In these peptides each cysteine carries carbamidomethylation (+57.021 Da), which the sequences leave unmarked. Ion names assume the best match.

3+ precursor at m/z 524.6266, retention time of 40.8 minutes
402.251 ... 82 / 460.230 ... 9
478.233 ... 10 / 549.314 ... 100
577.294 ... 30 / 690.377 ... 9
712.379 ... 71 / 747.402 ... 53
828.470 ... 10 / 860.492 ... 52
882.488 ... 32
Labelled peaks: 402.251 (y4+), 478.233 (b4+), 549.314 (y5+), 577.294 (b5+), 690.377 (b6+), 712.379 (y6+), 747.402 (b7+), 860.492 (b8+), 882.488 (y8+)
ID: KAYDVLGLYFGLGR 0.99
Modified residues: none | Molecular formula: C75H114N18O19 | Theoretical neutral mass: 1570.8508 Da | Mass error: +4.6 ppm | Explained intensity: 96% | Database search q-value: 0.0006

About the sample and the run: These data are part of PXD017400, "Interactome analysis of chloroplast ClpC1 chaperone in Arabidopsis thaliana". Species: Arabidopsis thaliana. Enzymatic digestion was performed using trypsin. Recorded on Q Exactive.